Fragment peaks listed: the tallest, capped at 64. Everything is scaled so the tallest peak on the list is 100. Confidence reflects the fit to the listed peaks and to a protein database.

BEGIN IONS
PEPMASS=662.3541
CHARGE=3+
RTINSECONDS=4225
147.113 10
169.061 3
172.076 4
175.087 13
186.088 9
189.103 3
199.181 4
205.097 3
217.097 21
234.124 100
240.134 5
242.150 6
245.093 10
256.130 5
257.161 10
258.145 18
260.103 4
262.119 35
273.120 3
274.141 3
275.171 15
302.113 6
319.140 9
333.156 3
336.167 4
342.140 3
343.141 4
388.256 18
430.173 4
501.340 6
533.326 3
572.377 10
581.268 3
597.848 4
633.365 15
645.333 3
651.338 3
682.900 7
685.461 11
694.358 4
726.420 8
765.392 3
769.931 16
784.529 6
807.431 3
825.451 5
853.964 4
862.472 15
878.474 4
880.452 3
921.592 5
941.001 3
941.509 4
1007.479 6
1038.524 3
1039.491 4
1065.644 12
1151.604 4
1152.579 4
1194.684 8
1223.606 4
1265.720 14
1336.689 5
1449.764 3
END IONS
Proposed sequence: NFGQSSVAEGSHVIAIIQK (99%)
PTMs: none
Theoretical neutral mass: 1984.0378 Da
Error: +1.3 ppm
Cleavages seen: 16 of 18
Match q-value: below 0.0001
Protein match: Cold-shock DNA-binding protein family (Pden_0859, A1B0C7)
Position in protein: 45-63
Measured neutral mass: 1984.040 Da
Fragment matches: y1 = 147.113 | y2 = 275.171 | y3 = 388.256 | y4 = 501.340 | y5 = 572.377 | y6 = 685.461 | y7 = 784.529 | y8 = 921.592 | y10 = 1065.644 | y10^2 = 533.326 | y11 = 1194.684 | y11^2 = 597.848 | y12 = 1265.720 | y12^2 = 633.365 | y13^2 = 682.900 | y14^2 = 726.420 | y15^2 = 769.931 | y17^2 = 862.472 | b2 = 262.119 | b3 = 319.140 | y2-H2O = 257.161 | y2-NH3 = 258.145 | y16-NH3^2 = 825.451 | y17-NH3^2 = 853.964 | b2-NH3 = 245.093 | b3-NH3 = 302.113 | b4-NH3 = 430.173 | a2 = 234.124 | int GQ = 186.088 | int FG = 205.097 | int IQ = 242.150 | int SSV-H2O = 256.130 | int GQS = 273.120 | int SSV = 274.141 | int FGQ = 333.156

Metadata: The specimen is from Paracoccus denitrificans PD1222. Sample details: strain: PD1222; material: cells; time: mid-exponential phase; extract: SDS lysate, tryptic peptides (SP3). The digestion used trypsin. Which instrument? Q Exactive.